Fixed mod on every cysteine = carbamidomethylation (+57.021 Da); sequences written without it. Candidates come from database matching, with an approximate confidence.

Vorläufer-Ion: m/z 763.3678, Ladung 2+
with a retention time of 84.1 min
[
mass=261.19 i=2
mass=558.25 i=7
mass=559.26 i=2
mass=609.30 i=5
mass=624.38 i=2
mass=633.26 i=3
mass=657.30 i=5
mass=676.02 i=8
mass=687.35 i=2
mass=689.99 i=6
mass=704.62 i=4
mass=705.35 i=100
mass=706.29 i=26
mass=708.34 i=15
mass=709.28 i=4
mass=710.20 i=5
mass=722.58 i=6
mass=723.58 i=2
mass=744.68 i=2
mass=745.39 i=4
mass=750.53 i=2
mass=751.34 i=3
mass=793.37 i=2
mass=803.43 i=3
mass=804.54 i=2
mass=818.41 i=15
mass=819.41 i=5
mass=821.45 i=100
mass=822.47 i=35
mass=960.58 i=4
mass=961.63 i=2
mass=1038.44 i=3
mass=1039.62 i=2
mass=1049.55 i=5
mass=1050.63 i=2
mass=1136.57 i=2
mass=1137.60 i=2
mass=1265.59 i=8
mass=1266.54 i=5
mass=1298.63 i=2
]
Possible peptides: {"VKEMGYIPMSELE": "99%"}
Modifications: none | Formula: C67H108N14O22S2 | Precursor mass error: +0.4 ppm | Matched intensity: 81% | Protein: Phosphate-binding protein (HNR31_000247, A0A7V9Z3Y9) | Protein positions: 285-297 | Precursor neutral mass: 1524.721 Da
Interpreted peaks:
- 261.19: y2
- 687.35: y6-H2O
- 705.35: y6
- 706.29: y6 isotope
- 708.34: b6
- 709.28: b6 isotope
- 793.37: a7
- 803.43: b7-H2O
- 818.41: y7
- 819.41: y7 isotope
- 821.45: b7
- 822.47: b7 isotope
- 1038.44: y9
- 1039.62: y9 isotope
- 1049.55: b9
- 1050.63: b9 isotope
- 1136.57: b10
- 1265.59: b11
- 1266.54: b11 isotope
- 1298.63: y11

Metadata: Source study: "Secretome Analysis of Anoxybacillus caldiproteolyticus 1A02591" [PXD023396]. Organism(s): Thermaerobacillus caldiproteolyticus. Experimental condition: strain: 1A02591; material: culture supernatant (secretome); medium: casein medium (0.3% casein, 0.2% yeast extract, artificial seawater, pH 7.5); time: 12 h growth at 55°C; extract: TCA/acetone precipitated proteins, trypsin digest; genome: JAEILW000000000. Proteolytic enzyme: trypsin. Setup: LTQ Orbitrap Elite, CID. MS2 resolution: low (0.5 m/z tolerance).